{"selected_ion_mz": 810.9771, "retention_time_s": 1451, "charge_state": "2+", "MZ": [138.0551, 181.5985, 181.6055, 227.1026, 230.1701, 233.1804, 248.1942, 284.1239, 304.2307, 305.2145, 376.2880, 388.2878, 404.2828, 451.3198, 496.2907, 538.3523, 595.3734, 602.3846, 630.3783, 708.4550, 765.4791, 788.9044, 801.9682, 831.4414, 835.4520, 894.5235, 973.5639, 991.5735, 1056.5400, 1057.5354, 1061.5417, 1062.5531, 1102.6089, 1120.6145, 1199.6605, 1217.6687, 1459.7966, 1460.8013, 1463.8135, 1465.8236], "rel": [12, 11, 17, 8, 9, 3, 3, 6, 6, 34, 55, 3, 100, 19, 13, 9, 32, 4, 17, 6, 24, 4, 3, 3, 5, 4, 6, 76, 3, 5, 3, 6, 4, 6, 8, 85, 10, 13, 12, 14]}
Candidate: (tmtpro)-VPEPEGLGSK(tmtpro)
Match confidence: high
Other candidates: none
PTMs: a TMTpro tag on the N-terminus and a TMTpro tag on K10 | Elemental formula: C60[13C]14H123N13[15N]4O22 | Theoretical neutral mass: 1619.9380 Da | Precursor error: +1.0 ppm | Share of listed intensity explained: 78% | Cleavages seen: 9 of 9 | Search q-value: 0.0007 | Observed mass: 1619.940 Da | Order not fixed by the main ion series: none
Labelled peaks: 227.1026: internal PE | 284.1239: internal PEG | 305.2145: whole tag | 376.2880: a1 | 404.2828: b1 | 451.3198: y1 | 496.2907: y7(2+) | 538.3523: y2 | 595.3734: y3 | 602.3846: a3 | 630.3783: b3 | 708.4550: y4 | 765.4791: y5 | 801.9682: prec-H2O(2+) | 894.5235: y6 | 973.5639: y7-H2O | 991.5735: y7 | 1102.6089: y8-H2O | 1120.6145: y8 | 1199.6605: y9-H2O | 1217.6687: y9

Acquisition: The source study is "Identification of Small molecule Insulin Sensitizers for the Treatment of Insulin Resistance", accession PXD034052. The sample originates from Mus musculus. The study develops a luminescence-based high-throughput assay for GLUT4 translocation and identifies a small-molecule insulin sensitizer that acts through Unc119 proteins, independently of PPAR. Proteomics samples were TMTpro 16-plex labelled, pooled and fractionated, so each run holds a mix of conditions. Proteins were cut into peptides with trypsin. These are HCD spectra acquired on Orbitrap Eclipse.